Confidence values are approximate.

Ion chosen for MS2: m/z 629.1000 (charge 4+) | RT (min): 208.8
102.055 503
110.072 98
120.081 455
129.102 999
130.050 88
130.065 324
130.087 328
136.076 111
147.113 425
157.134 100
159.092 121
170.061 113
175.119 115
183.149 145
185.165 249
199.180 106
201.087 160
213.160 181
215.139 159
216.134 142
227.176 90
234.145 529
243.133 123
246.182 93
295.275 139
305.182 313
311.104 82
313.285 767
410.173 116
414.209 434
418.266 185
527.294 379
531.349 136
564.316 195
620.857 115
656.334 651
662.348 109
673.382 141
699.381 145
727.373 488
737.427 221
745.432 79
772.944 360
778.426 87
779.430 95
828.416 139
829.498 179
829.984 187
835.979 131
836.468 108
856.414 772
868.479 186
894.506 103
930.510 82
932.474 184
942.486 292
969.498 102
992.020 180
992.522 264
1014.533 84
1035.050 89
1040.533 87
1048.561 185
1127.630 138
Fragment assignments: 147.113 [y1 +K], 234.145 [y2 +S], 305.182 [y3 +A], 418.266 [y4 +L], 531.349 [y5 +L], 673.382 [y12^2+], 737.427 [y13^2+ +K], 772.944 [y14^2+ +A], 414.209 [b3 +RQE], 527.294 [b4 +L], 656.334 [b5 +E], 727.373 [b6 +A], 856.414 [b7 +E], 969.498 [b8 +L], 1040.533 [b9 +A], 942.486 [b16^2+], 992.020 [b17^2+ +V], 1048.561 [b18^2+ +L], 699.381 [b18^3+], 129.102 [y1-H2O], 130.087 [y1-NH3], 216.134 [y2-H2O], 828.416 [a7], 185.165 [internal VL-CO], 199.180 [internal LL-CO], 201.087 [internal EA], 213.160 [internal VL], 215.139 [internal EL-CO], 227.176 [internal LL], 243.133 [internal EL], 102.055 [imm E], 992.522 [b17^2+ M+1]
Rank 1: RQELEAELAKVRAEMEVLLASK (confidence 0.99)
Elemental formula: C108H189N31O35S; Precursor mass error: +1.0 ppm; Observed mass: 2512.371 Da

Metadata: Sampled organism(s): Homo sapiens. Sample details: material: peripheral blood mononuclear cells; treatment: inflammatory stimulation plus dexamethasone; extract: nuclear proteins; method: Q Exactive LC-MS/MS. Protein cleavage by trypsin. Fragmentation technique: HCD.